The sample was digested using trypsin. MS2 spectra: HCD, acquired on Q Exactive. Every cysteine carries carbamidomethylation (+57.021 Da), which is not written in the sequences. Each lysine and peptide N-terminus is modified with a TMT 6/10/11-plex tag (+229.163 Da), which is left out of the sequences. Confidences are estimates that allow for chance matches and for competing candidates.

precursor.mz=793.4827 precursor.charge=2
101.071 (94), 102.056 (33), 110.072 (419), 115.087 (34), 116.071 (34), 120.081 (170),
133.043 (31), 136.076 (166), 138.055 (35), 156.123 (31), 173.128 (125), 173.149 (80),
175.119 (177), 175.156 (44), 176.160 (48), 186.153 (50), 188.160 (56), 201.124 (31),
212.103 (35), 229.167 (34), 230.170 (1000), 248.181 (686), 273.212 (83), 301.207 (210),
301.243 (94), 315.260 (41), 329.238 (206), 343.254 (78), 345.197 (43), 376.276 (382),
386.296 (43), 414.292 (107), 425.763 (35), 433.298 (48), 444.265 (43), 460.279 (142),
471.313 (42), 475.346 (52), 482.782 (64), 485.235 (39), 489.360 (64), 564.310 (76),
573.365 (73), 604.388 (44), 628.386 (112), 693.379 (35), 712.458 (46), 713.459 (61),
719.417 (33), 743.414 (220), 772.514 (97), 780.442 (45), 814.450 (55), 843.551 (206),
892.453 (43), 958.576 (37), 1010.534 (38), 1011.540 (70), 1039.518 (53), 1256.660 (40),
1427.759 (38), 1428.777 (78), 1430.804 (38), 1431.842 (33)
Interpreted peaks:
376.276 y1 +K
489.360 y2 +I
772.514 y5 +PSV
843.551 y6 +A
958.576 y7 +N[Deamidated]
301.207 b1 +A
414.292 b2 +I
628.386 b4 +VD
743.414 b5 +N[Deamidated]
814.450 b6 +A
273.212 a1
386.296 a2
230.170 intact tag
Match: AIVDN[Deamidated]APSVIK
Confidence: near certain
Competing matches: none
Molecular formula: C66[13C]8H126N14[15N]2O21; Calculated monoisotopic mass: 1584.9493 Da; Precursor error: +1.0 ppm; Share of listed intensity explained: 38%; Observed mass: 1584.951 Da; Residues the ladder does not order: V3-D4, P7-V9